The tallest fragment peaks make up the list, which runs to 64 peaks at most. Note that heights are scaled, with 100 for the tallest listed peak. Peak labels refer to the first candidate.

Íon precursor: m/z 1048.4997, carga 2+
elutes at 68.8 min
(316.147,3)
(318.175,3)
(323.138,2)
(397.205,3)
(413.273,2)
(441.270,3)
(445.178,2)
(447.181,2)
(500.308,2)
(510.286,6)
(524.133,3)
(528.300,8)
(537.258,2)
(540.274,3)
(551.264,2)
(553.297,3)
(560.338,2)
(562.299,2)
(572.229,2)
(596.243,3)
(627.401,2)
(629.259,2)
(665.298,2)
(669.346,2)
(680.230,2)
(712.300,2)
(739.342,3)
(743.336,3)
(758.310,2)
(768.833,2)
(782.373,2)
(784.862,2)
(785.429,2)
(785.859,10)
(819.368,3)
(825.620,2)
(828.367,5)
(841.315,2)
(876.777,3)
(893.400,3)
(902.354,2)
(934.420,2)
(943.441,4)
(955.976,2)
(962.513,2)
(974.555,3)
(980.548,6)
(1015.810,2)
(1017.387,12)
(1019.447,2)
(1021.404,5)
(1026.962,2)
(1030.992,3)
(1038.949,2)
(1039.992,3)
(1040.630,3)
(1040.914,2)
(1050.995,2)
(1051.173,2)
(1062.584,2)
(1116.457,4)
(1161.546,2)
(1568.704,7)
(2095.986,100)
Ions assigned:
- y_3 +GNK, 318.18
- y_8, 902.35
- y_9 +D, 1017.39
- y_10 +V, 1116.46
- y_14, 1568.70
- y_14(2+), 784.86
- y_15(2+) +S, 828.37
- b_4, 441.27
- b_5 +S, 528.30
- b_9, 980.55
- y_15-H2O(2+), 819.37
- b_5-H2O, 510.29
- b_9-H2O, 962.51
- b_10-NH3, 1062.58
- a_4, 413.27
- a_5, 500.31
- p-NH3(2+), 1039.99
- p, 2095.99
- int DLS, 316.15
Candidates, best first: {"LVDLSPQNLVDC[+57.0215]SSSYGNK": "fairly high, 90%"}
PTMs: carbamidomethylation on C12
Elemental formula: C88H142N24O33S
Calculated mass: 2094.9892 Da
Mass error: -2.1 ppm
Intensity explained: 61%
Cleavages seen: 6 of 18

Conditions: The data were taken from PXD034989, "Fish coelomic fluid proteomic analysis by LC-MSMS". Protein digestion was performed with trypsin. The data come from timsTOF Pro.